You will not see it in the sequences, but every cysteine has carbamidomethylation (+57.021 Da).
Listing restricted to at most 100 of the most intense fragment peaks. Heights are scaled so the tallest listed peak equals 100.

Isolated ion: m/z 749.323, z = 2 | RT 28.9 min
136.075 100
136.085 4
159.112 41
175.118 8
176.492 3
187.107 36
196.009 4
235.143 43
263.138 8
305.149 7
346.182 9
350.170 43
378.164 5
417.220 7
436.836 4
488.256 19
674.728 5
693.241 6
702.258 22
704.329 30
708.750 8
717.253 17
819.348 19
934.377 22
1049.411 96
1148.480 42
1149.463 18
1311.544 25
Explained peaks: y1 +R at 175.12 | y3 +GN at 346.18 | y4 +A at 417.22 | y5 +A at 488.26 | y7 +SE at 704.33 | y8 +D at 819.35 | y9 +D at 934.38 | y10 +D at 1049.41 | y11 +V at 1148.48 | y12 +Y at 1311.54 | b2 +SV at 187.11 | b3 +Y at 350.17 | a2 at 159.11 | internal VY-CO at 235.14 | internal VY at 263.14 | internal YVD at 378.16 | imm Y at 136.08
Top hit: SVYVDDDSEAAGNR 99%
Molecular formula: C60H92N18O27 | Explained intensity: 85% | From protein: Adhesion G protein-coupled receptor L1 (Adgrl1, Q80TR1) | Residues: 325-338 | Measured neutral mass: 1496.631 Da

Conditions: Organism of origin: Mus musculus. Sample details: medium: heavy lysine (13C6-lysine) diet. enzyme=trypsin. Acquisition: HCD on Q Exactive.